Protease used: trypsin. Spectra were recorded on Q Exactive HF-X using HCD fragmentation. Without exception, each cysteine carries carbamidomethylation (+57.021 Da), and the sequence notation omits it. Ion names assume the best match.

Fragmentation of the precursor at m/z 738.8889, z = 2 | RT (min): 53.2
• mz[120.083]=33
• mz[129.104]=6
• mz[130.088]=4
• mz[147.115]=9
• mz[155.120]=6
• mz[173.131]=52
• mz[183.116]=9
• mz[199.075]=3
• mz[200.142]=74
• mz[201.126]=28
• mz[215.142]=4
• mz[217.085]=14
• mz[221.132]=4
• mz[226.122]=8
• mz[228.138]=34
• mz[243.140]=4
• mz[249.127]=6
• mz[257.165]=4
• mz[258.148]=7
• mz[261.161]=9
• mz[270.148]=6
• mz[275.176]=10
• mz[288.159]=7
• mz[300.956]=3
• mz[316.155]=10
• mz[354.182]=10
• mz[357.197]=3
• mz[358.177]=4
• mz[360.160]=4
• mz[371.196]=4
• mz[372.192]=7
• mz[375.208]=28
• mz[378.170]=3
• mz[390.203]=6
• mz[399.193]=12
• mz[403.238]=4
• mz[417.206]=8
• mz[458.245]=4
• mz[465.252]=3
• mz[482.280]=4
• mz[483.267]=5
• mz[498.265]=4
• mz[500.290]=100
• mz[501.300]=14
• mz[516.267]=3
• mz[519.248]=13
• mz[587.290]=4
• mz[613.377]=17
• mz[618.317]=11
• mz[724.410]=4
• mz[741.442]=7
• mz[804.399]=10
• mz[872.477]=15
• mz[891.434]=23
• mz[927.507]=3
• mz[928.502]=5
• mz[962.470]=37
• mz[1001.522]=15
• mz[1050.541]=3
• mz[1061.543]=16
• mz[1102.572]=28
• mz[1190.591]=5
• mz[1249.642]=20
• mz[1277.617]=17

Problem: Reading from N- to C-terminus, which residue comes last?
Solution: K = lysine.

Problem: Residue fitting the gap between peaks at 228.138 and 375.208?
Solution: It works out to 147.070, which fits phenylalanine (F) (residue mass 147.068).

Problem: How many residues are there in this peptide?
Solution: 12 residues in total.

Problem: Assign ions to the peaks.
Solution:
m/z 147.115: y1
m/z 275.176: y2
m/z 403.238: y3
m/z 500.290: y4
m/z 613.377: y5
m/z 741.442: y6
m/z 872.477: y7
m/z 1001.522: y8
m/z 1102.572: y9
m/z 1249.642: y10
m/z 228.138: b2
m/z 375.208: b3
m/z 129.104: y1-H2O
m/z 130.088: y1-NH3
m/z 257.165: y2-H2O
m/z 258.148: y2-NH3
m/z 482.280: y4-H2O
m/z 483.267: y4-NH3
m/z 724.410: y6-NH3
m/z 357.197: b3-H2O
m/z 458.245: b4-H2O
m/z 587.290: b5-H2O
m/z 200.142: a2
m/z 221.132: internal FT-CO
m/z 226.122: internal PQ
m/z 249.127: internal FT
m/z 354.182: internal PQQ
m/z 360.160: internal FTE-H2O
m/z 378.170: internal FTE
m/z 120.083: imm F

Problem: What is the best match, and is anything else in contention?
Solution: NLFTEMQLPQQK (confident)
Likely co-fragmented peptide: SLSEVASWVEENK/2 at m/z 739.37, with b2 201.126, y2 261.161, b3 288.159, y3 390.203, b4 417.206, y4 519.248, y5 618.317, y6 804.399, y7 891.434, y8 962.470, y9 1061.543, y10 1190.591, y11 1277.617